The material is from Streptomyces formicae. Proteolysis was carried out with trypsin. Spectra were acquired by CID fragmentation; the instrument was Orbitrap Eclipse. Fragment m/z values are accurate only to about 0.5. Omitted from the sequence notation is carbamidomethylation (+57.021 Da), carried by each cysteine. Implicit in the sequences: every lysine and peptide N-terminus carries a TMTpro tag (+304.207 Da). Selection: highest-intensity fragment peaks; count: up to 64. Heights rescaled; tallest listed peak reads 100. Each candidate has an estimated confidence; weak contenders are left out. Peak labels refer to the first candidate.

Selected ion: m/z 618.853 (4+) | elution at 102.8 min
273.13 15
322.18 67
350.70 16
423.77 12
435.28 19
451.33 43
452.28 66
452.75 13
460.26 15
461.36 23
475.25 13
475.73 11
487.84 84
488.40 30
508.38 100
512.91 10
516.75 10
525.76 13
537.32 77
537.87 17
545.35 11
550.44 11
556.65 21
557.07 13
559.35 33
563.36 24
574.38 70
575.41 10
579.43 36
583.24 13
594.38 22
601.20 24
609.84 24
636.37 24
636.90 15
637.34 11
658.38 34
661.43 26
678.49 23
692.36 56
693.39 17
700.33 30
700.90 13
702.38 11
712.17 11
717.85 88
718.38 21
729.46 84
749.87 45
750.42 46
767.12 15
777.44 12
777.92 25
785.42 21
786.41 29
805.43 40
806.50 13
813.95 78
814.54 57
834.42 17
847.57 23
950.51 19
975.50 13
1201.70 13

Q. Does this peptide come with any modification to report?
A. No, none to report.

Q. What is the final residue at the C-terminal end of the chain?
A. Arginine, i.e. R.

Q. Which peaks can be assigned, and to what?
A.
y2+ +FR: 322.18
y3+ +I: 435.28
y4+ +Q: 563.36
y5+ +E: 692.36
y6+ +L: 805.43
y8+ +GL: 975.50
y8++: 488.40
y10++ +AA: 559.35
y12++ +PG: 636.37
y14++ +VQ: 750.42
y15++ +A: 785.42
y16++ +G: 813.95
b2+ +GV: 461.36
b3+ +I: 574.38
b4+ +S: 661.43
b5+ +G: 718.38
b10+: 1201.70
b12++ +PG: 678.49
b15++ +AAG: 777.92
b16++ +L: 834.42
y4-H2O+: 545.35
y13++ or b5-H2O+: 700.33
b3+ iso1: 575.41
y5+ iso1: 693.39
y6+ iso1: 806.50

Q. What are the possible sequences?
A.
#1 GVISGQGAVQPGAAGLLEQIFR 0.99